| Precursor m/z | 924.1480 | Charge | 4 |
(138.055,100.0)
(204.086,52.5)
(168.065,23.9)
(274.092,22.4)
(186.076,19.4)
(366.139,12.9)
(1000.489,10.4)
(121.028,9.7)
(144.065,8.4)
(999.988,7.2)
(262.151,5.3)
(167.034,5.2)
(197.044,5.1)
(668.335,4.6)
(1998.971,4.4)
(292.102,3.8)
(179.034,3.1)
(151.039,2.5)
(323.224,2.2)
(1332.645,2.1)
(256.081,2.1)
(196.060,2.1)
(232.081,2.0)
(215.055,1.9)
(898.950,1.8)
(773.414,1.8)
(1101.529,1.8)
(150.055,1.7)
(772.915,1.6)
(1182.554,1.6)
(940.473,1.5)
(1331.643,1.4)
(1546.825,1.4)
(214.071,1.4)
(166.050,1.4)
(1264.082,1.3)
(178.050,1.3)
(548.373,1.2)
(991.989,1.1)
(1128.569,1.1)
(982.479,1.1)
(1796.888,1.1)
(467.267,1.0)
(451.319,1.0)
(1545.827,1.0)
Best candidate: (tmtpro)-FENQTGFPPPDSR carrying about 1898 Da of N-glycan of unsettled composition
ID confidence: 0.90
Observed mass: 3692.563 Da
Assignments: y2 (262.151), y6 (668.335), y10 (1101.529), b7 (1128.569), ox HexNAc fragment (138.055), ox HexNAc fragment (144.065), ox HexNAc-2H2O (168.065), ox HexNAc-H2O (186.076), ox HexNAc (204.086), ox NeuAc-H2O (274.092), ox NeuAc (292.102), ox HexHexNAc (366.139), Y1 2+ (999.988), Y3 2+ (1182.554), Y1 (1998.971), Y1 2+ isotope (1000.489)

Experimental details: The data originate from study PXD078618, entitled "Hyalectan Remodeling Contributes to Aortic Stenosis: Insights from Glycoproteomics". Species of origin: Homo sapiens. The sample: material: aortic valve leaflet; extract: guanidine HCl extract, glycopeptide enriched (HILIC-Z); multiplexed groups: control valve, noncalcified and calcified regions of diseased valve, pooled reference. Proteolysis was carried out with trypsin. Setup: Orbitrap Ascend, HCD.